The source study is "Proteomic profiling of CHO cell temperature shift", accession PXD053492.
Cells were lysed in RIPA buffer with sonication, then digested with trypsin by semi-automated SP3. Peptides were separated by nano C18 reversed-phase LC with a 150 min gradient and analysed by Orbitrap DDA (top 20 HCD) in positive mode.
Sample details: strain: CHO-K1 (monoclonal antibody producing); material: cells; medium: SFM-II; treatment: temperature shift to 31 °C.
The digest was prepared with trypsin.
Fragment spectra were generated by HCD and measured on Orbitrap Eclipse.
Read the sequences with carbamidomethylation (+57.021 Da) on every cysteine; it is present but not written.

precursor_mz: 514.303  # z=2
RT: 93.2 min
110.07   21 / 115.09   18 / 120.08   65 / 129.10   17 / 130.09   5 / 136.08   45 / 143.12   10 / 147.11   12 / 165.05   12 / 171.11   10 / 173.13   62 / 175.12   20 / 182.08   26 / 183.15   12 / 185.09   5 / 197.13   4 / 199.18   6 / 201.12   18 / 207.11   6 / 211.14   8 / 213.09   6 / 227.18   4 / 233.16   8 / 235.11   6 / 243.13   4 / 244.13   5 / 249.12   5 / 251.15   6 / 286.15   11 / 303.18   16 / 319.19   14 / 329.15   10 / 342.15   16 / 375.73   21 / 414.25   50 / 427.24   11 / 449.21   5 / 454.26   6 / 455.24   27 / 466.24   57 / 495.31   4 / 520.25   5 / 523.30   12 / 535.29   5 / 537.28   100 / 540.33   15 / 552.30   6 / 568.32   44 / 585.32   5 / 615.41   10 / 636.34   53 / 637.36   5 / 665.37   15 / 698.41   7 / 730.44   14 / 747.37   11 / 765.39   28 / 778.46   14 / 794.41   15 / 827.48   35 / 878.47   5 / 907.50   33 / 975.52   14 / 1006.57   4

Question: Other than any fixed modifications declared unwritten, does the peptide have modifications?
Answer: No, nothing to report.

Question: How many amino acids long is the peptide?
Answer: It contains 9 residues.

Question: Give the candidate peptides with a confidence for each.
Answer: SLPDLEILK, confident, 99%

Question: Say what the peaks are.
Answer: 173.13: a2, 414.25: y7²⁺, 827.48: y7, 201.12: b2, 129.10: y1-H2O, 730.44: y6, 147.11: y1, 615.41: y5, 130.09: y1-NH3
Likely also present: LGFHLPLEVAYQR (3+), giving 171.11: b2, 175.12: y1, 303.18: y2, 455.24: b4, 466.24: y3, 537.28: y4, 568.32: b5, 636.34: y5, 765.39: y6, 778.46: b7, 878.47: y7, 907.50: b8, 975.52: y8, 1006.57: b9